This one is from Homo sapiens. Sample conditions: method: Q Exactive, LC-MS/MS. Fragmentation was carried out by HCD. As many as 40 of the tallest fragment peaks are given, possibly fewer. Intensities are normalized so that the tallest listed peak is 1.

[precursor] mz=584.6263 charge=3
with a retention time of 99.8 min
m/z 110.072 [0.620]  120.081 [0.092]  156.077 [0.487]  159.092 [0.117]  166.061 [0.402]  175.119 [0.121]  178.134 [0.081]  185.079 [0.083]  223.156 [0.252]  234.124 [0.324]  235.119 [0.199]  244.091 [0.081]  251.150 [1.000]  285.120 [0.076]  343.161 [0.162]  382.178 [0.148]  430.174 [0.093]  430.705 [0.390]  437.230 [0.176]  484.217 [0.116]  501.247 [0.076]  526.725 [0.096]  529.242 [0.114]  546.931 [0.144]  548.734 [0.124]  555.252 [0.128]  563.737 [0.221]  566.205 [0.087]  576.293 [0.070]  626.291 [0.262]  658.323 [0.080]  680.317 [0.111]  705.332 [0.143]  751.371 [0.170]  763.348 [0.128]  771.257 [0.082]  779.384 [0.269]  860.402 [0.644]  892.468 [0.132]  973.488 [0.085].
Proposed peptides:
  LHWGGEVIPHAAAQEH (prob. 99%)
Chemical formula: C79H114N24O22 | Monoisotopic mass: 1750.8540 Da | Precursor mass error: +1.8 ppm | Intensity explained: 76% | Cleavages seen: 12 of 15 | Observed mass: 1750.857 Da | Order not fixed by the main ion series: G4-E6, A13-Q14
Explained peaks:
156.077: y1
285.120: y2
484.217: y4
555.252: y5
626.291: y6
763.348: y7
382.178: y7++
860.402: y8
430.705: y8++
973.488: y9
658.323: y13++
751.371: y14++
501.247: y14+++
546.931: y15+++
251.150: b2
437.230: b3
680.317: b6
779.384: b7
892.468: b8
223.156: a2
235.119: int PH
244.091: int GGE
343.161: int GGEV
430.174: int WGGE
576.293: int PHAAAQ
110.072: imm H
159.092: imm W